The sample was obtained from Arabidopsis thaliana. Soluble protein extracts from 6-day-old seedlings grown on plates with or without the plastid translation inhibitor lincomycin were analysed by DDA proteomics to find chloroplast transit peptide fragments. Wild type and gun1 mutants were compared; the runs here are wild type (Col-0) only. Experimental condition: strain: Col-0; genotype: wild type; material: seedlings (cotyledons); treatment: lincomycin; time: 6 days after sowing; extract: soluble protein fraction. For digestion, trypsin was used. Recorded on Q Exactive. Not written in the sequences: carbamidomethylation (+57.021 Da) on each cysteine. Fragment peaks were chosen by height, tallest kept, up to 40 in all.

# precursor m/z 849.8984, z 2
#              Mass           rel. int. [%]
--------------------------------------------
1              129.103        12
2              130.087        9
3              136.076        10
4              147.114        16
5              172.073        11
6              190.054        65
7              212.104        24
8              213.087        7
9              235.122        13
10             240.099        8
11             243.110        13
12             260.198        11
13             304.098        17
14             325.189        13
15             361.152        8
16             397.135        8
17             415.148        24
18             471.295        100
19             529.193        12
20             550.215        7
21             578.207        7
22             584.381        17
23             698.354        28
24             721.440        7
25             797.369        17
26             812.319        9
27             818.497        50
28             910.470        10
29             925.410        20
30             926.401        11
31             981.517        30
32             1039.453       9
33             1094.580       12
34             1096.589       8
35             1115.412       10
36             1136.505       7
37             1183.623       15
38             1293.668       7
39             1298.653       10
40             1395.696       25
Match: [Acetyl]-M[Oxidation]NPDSDYPHLPNIK
Chance of being right: 99%
Error: +6.1 ppm; Explained intensity: 71%; Cleavages seen: 11 of 13; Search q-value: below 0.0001
Annotation: y(1)-H2O = 129.10, y(1)-NH3 = 130.09, immonium Y = 136.08, y(1) = 147.11, b(1) = 190.05, int(NP) = 212.10, int(PD) = 213.09, int(PH) = 235.12, b(2)-CH4SO = 240.10, y(2) = 260.20, b(2) = 304.10, int(LPN) = 325.19, int(PDSD) = 415.15, y(4) = 471.30, y(5) = 584.38, y(12) 2+ = 698.35, y(6) = 721.44, y(7) = 818.50, y(9) = 1096.59, b(9) = 1115.41, y(10) = 1183.62, y(11) = 1298.65, y(12) = 1395.70